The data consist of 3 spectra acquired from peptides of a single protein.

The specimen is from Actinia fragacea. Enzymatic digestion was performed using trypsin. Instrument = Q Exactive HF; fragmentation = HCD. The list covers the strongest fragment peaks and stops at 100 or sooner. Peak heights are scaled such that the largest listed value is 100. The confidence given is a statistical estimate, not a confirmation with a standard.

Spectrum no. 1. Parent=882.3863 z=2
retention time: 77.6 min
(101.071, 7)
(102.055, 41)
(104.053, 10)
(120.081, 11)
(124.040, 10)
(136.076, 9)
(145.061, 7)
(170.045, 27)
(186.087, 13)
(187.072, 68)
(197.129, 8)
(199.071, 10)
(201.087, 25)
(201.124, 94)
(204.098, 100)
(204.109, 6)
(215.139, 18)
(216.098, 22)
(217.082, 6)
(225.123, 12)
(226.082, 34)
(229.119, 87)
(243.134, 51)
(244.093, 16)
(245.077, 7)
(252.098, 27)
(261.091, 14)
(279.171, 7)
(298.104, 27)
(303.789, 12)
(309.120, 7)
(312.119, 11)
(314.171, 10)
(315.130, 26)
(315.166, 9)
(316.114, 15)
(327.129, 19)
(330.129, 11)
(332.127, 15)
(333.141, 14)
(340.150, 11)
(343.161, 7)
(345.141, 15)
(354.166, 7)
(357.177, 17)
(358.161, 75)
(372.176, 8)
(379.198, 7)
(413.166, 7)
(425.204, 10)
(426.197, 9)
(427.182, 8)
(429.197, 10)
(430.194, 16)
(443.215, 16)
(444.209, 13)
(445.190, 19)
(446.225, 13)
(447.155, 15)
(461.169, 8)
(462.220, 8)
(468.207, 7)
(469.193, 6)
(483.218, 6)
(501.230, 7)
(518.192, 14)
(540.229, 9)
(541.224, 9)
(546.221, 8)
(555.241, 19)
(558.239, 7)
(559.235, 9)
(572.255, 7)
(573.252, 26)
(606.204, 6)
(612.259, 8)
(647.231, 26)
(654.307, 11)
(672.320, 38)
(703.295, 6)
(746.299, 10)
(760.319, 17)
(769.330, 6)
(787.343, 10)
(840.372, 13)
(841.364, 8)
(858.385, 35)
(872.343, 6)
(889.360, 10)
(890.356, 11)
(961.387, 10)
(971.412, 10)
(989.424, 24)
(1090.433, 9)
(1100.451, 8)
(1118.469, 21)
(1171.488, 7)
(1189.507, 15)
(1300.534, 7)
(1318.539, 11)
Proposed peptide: DLESQVDAMEAELENA
Assignment confidence: almost certain
Fragment ions:
- 204.098: y2
- 333.141: y3
- 446.225: y4
- 229.119: b2
- 358.161: b3
- 445.190: b4
- 573.252: b5
- 672.320: b6
- 787.343: b7
- 858.385: b8
- 989.424: b9
- 1118.469: b10
- 1189.507: b11
- 1318.539: b12
- 186.087: y2-H2O
- 187.072: y2-NH3
- 315.130: y3-H2O
- 316.114: y3-NH3
- 429.197: y4-NH3
- 558.239: y5-NH3
- 889.360: y8-NH3
- 340.150: b3-H2O
- 427.182: b4-H2O
- 555.241: b5-H2O
- 654.307: b6-H2O
- 769.330: b7-H2O
- 840.372: b8-H2O
- 841.364: b8-NH3
- 971.412: b9-H2O
- 1100.451: b10-H2O
- 1171.488: b11-H2O
- 1300.534: b12-H2O
- 201.124: a2
- 199.071: int ES-H2O
- 201.087: int EA
- 215.139: int LE-CO
- 216.098: int SQ
- 217.082: int ES
- 225.123: int LE-H2O
- 226.082: int EN-H2O
- 243.134: int LE
- 244.093: int EN
- 261.091: int ME
- 312.119: int EAE-H2O
- 314.171: int AEL
- 315.166: int SQV
- 327.129: int ESQ-H2O
- 330.129: int EAE
- 332.127: int AME
- 343.161: int QVD
- 345.141: int ESQ
- 354.166: int ELE-H2O
- 357.177: int LEN
- 372.176: int ELE
- 430.194: int SQVD
- 443.215: int EAEL
- 444.209: int ESQV
- 447.155: int DAME
- 461.169: int MEAE
- 101.071: imm(Q)
- 102.055: imm(E)
- 104.053: imm(M)

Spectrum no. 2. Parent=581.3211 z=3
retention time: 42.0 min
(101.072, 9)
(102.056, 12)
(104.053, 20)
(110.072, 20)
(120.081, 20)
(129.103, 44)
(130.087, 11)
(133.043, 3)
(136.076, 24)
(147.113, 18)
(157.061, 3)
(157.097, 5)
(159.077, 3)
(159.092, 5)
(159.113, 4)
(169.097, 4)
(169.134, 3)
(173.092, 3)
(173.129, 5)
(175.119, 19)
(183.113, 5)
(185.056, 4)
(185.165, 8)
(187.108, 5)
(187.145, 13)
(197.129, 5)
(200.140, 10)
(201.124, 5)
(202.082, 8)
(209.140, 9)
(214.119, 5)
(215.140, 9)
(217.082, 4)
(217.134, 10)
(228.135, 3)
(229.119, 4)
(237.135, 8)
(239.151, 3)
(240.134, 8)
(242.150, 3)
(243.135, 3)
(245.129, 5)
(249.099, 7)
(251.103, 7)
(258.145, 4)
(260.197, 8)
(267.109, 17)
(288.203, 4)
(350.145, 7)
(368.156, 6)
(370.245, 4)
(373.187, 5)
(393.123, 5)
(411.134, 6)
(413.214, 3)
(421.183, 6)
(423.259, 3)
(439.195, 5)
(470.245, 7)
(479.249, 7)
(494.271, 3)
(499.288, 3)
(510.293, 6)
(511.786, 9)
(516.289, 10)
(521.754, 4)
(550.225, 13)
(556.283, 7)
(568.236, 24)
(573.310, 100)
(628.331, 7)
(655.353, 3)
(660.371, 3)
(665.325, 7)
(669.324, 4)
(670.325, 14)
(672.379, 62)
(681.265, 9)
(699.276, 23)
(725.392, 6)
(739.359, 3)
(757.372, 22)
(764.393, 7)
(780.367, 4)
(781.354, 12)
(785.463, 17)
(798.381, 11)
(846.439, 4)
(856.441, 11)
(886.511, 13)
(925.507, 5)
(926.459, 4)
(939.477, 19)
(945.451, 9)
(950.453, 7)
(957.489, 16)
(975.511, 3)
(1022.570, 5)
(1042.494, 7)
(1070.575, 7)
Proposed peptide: KQLEEEVTLVGNNLR
Assignment confidence: almost certain
Fragment ions:
- 175.119: y1
- 288.203: y2
- 516.289: y4
- 573.310: y5
- 672.379: y6
- 785.463: y7
- 886.511: y8
- 370.245: b3
- 499.288: b4
- 628.331: b5
- 757.372: b6
- 856.441: b7
- 957.489: b8
- 479.249: b8^2
- 1070.575: b9
- 556.283: y5-NH3
- 655.353: y6-NH3
- 239.151: b2-H2O
- 240.134: b2-NH3
- 739.359: b6-H2O
- 939.477: b8-H2O
- 470.245: b8-H2O^2
- 101.072: imm(Q)
- 102.056: imm(E)

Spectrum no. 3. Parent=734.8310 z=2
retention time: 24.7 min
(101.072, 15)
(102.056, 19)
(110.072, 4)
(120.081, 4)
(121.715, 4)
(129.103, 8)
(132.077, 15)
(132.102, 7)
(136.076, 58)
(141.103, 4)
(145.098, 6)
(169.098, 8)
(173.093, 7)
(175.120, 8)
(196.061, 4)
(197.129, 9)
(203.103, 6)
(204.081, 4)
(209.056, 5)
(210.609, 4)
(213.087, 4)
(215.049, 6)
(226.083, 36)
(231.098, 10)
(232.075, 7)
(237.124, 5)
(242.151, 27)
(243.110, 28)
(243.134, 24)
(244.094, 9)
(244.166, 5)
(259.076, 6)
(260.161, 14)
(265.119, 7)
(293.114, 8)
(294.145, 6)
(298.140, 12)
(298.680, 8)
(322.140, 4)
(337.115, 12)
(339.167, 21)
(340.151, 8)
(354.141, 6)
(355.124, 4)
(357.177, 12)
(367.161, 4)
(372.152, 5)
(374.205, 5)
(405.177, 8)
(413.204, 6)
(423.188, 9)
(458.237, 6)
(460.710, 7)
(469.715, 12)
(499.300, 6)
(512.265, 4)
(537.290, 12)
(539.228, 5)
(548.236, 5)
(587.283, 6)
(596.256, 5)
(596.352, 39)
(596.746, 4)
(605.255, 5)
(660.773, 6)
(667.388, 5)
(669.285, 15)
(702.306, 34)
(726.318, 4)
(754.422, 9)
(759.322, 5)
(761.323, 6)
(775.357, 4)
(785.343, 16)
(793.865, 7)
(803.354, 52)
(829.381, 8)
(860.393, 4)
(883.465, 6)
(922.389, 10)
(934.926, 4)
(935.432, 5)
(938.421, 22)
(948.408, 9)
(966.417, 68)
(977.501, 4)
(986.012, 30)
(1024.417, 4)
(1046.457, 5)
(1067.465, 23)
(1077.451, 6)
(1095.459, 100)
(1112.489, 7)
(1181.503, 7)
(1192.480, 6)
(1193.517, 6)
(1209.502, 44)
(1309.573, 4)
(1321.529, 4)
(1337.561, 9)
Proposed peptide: ATEREDTYENQI
Assignment confidence: almost certain
Fragment ions:
- 132.102: y1
- 260.161: y2
- 374.205: y3
- 173.093: b2
- 458.237: b4
- 587.283: b5
- 702.306: b6
- 803.354: b7
- 966.417: b8
- 1095.459: b9
- 548.236: b9^2
- 1209.502: b10
- 605.255: b10^2
- 1337.561: b11
- 669.285: b11^2
- 242.151: y2-H2O
- 243.134: y2-NH3
- 357.177: y3-NH3
- 785.343: b7-H2O
- 948.408: b8-H2O
- 1077.451: b9-H2O
- 539.228: b9-H2O^2
- 1192.480: b10-NH3
- 596.256: b10-H2O^2
- 596.746: b10-NH3^2
- 660.773: b11-NH3^2
- 145.098: a2
- 775.357: a7
- 938.421: a8
- 1067.465: a9
- 1181.503: a10
- 1309.573: a11
- 726.318: parent-NH3^2
- 203.103: int TE-CO
- 213.087: int TE-H2O
- 226.083: int EN-H2O
- 231.098: int TE
- 237.124: int TY-CO
- 243.110: int NQ
- 244.094: int EN
- 265.119: int TY
- 293.114: int YE
- 354.141: int ENQ-H2O
- 372.152: int ENQ
- 101.072: imm(Q)
- 102.056: imm(E)
- 136.076: imm(Y)

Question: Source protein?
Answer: Tropomyosin-like (LOC116303629, A0A6P8IPS3, Actinia tenebrosa).

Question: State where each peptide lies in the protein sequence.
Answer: KQLEEEVTLVGNNLR (149-163), ATEREDTYENQI (172-183), DLESQVDAMEAELENA (206-221).

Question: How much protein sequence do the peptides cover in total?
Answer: Of the 242 residues in the protein, the peptides cover 43, or 18%.